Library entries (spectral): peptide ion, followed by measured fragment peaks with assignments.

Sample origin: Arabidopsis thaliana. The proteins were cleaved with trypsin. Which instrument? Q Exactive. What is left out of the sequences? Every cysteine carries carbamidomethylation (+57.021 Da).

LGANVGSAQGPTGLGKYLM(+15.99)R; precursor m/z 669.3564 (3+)
* 776.401/999 y15++
* 744.403/507 y15-CH4SO++
* 1144.653/414 y11-CH4SO
* 1208.652/406 y11
* 568.301/342
* 604.824/265 y11++
* 1151.629/250 y10
* 1087.632/239 y10-CH4SO
* 825.937/215 y16++
* 1135.604/190
* 924.463/184
* 783.420/183 y6
* 704.378/182 y13++
* 747.887/177 y14++
* 660.344/166 y12-NH3++
* 767.396/148 y15-H2O++
* 719.425/148 y6-CH4SO
* 946.990/146 y19++
* 1037.548/122 y9-NH3
* 572.826/122 y11-CH4SO++
* 576.317/120 y10++
* 1070.606/119
* 628.348/117
* 410.220/116
* 953.533/112 y8
* 889.534/111 y8-CH4SO
* 882.962/111 y17++
* 794.434/97
* 735.397/94
* 922.473/91
* 598.306/88 y4
* 356.202/87
* 914.991/86 y19-CH4SO++
* 858.471/85
* 1102.557/85
* 672.383/84
* 715.899/83 y14-CH4SO++
* 1336.706/76 y12
* 1133.607/75 y10-H2O
* 534.309/75 y4-CH4SO
* 850.959/73 y17-CH4SO++
* 793.940/70 y16-CH4SO++
* 1487.802/69 y15-CH4SO
* 427.271/69
* 455.284/68
* 1272.708/63 y12-CH4SO
* 860.471/62
* 896.507/58 y7
* 1148.488/57
* 1054.578/56 y9
* 972.543/55
* 636.862/54
* 1551.807/53 y15
* 990.580/53 y9-CH4SO
* 906.477/51
* 726.397/49 y5
* 816.932/48 y16-H2O++
* 544.323/48 y10-CH4SO++
* 830.926/47
* 535.807/46
* 938.486/45 y19-NH3++
* 438.241/45 b5-NH3
* 1255.686/44
* 781.393/41 b9-NH3
* 894.393/39
* 832.521/39
* 682.334/38
* 918.477/38 y18++
* 980.420/37
* 796.422/37
* 758.397/37
* 435.241/36 y3
* 836.374/33
* 730.429/32
* 808.367/32
* 1117.587/32
* 477.271/32 y8++
* 874.450/32 y17-NH3++
* 842.452/31
* 1191.620/29 y11-NH3
* 886.476/29 y18-CH4SO++
* 663.346/28 prec-H2O+++
* 1201.636/26
* 582.292/26 b7-NH3
* 695.365/25 y13-H2O++
* 738.881/24 y14-H2O++
* 687.372/23
* 751.391/22
* 768.888/22
* 617.337/21
* 865.416/21
* 642.026/21
* 723.355/20
* 654.857/20
* 798.932/19
* 559.299/19
* 1006.500/18
* 878.467/18
* 651.845/17
* 909.967/16 y18-NH3++
P(correct): 99%